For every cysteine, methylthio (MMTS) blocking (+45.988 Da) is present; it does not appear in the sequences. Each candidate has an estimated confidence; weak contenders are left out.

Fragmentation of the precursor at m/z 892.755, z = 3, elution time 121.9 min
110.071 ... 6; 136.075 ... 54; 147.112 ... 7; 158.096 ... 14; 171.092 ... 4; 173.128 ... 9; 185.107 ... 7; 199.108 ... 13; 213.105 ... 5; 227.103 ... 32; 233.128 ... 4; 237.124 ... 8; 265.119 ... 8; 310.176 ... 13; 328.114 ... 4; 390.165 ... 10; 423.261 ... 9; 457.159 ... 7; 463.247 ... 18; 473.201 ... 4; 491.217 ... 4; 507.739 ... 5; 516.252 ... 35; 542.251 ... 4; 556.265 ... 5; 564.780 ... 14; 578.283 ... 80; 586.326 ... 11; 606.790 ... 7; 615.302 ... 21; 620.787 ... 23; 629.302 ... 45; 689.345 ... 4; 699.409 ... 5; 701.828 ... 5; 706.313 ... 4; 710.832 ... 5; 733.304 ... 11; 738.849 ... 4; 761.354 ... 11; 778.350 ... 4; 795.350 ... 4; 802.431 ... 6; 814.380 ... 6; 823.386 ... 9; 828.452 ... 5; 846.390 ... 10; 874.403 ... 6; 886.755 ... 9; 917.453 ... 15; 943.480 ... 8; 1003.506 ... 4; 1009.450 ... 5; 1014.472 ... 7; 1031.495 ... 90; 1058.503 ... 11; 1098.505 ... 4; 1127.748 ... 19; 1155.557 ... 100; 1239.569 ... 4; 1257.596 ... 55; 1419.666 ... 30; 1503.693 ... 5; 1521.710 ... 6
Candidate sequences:
1. [Delta:H(2)C(2)]-WIHPEIDNPEYTPDDELYLYK (favoured, 65%)
Measured neutral mass: 2675.243 Da
What each peak is: y(9) = 1155.557 | b(8) = 1031.495 | y(9)(2+) = 578.283 | b(10) = 1257.596 | imm Y = 136.075 | b(10)(2+) = 629.302 | b(8)(2+) = 516.252 | PE internal = 227.103 | y(11) = 1419.666 | b(10)-NH3(2+) = 620.787 | b(3) = 463.247 | b(7) = 917.453 | b(9)(2+) = 564.780 | y(2) = 310.176 | TP internal = 199.108 | y(8) = 1058.503 | b(12)(2+) = 761.354 | y(4) = 586.326 | PDDELY internal = 733.304 | PEY internal = 390.165 | y(13)(2+) = 823.386 | y(3) = 423.261 | p-H2O(3+) = 886.755 | y(7) = 943.480 | YT internal = 265.119 | YT-CO internal = 237.124 | y(1) = 147.112 | PDDE internal = 457.159 | b(8)-NH3 = 1014.472 | a(1) = 185.107 | b(12) = 1521.710 | y(13)-H2O(2+) = 814.380 | b(6) = 802.431 | imm H = 110.071 | b(12)-H2O = 1503.693 | y(5) = 699.409 | b(11)(2+) = 710.832 | b(9)-NH3(2+) = 556.265 | y(6) = 828.452 | b(8)-NH3(2+) = 507.739 | b(1) = 213.105 | b(11)-H2O(2+) = 701.828 | y(18)-H2O(2+) = 1098.505 | PDD internal = 328.114 | PEYT internal = 491.217 | a(8) = 1003.506 | b(5) = 689.345 | b(10)-H2O = 1239.569

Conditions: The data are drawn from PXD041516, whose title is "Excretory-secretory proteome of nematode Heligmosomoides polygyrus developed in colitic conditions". Source organism: Heligmosomoides polygyrus bakeri. The sample: material: excretory-secretory products; time: L4 stage (6 days post infection). Digestion of the proteins employed trypsin. Instrument: LTQ Orbitrap Elite.